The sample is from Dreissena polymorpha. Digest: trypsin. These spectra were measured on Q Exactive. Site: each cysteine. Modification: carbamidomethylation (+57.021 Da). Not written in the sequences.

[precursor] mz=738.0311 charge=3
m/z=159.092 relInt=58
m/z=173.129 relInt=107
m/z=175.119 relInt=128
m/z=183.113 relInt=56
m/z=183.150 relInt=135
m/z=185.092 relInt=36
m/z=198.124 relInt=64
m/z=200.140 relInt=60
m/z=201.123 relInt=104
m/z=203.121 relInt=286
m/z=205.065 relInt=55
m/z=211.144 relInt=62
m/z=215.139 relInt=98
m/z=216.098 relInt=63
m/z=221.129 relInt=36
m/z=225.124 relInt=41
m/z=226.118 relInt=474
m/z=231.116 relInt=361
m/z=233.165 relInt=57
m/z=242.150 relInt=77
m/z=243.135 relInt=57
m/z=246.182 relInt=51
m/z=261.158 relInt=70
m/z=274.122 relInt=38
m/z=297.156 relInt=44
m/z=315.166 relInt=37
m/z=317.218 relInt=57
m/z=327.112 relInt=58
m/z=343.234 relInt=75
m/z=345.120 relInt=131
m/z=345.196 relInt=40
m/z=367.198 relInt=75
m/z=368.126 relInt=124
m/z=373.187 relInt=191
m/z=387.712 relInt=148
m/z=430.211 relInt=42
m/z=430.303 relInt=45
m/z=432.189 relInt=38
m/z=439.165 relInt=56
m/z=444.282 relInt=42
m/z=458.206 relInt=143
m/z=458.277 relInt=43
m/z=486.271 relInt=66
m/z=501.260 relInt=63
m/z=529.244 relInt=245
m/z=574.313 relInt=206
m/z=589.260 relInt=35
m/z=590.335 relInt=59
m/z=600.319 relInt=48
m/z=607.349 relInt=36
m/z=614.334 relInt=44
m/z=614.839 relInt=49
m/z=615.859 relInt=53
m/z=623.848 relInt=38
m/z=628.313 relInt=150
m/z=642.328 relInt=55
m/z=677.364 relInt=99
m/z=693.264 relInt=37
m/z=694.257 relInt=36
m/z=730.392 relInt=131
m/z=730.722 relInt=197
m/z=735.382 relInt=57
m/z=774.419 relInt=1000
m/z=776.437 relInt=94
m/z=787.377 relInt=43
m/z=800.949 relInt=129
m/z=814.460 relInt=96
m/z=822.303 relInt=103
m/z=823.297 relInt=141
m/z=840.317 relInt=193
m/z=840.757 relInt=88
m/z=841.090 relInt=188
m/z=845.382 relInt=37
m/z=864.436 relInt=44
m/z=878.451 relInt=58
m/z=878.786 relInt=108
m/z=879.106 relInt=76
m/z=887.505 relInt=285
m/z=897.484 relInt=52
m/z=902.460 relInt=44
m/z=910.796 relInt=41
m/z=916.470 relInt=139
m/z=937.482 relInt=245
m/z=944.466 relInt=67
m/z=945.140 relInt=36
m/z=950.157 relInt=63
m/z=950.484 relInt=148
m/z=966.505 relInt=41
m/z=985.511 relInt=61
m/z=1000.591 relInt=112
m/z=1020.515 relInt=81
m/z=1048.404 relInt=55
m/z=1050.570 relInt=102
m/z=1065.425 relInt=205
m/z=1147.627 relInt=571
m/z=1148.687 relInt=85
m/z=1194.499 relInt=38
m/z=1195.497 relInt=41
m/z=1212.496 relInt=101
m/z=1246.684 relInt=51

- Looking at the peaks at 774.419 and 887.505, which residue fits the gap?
  Peak-to-peak difference 113.086; matches leucine or isoleucine (L/I), residue mass 113.084.

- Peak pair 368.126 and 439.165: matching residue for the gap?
  A difference of 71.039 is observed; it matches alanine (A), residue mass 71.037.

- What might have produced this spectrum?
  M(+15.99)GYAGNTEPQFIIPSCIAVK, confident

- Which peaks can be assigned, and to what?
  {"205.065": "b2", "246.182": "y2", "317.218": "y3", "368.126": "b3", "373.187": "int. PQF", "387.712": "y7++", "430.303": "y4", "432.189": "b5-CH4SO", "439.165": "b4", "458.206": "int. IPSC", "486.271": "int. PQFI", "529.244": "int. PSCIA", "590.335": "y5", "628.313": "int. PSCIAV", "677.364": "y6", "693.264": "b7-H2O", "694.257": "b7-NH3", "774.419": "y7", "822.303": "b8-H2O", "823.297": "b8-NH3", "840.317": "b8", "878.451": "y16-H2O++", "887.505": "y8", "1000.591": "y9", "1048.404": "b10-NH3", "1065.425": "b10", "1194.499": "b11-H2O", "1195.497": "b11-H2O isotope", "1212.496": "b11"}

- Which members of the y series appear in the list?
  y2, y3, y4, y5, y6, y7, y8 and y9.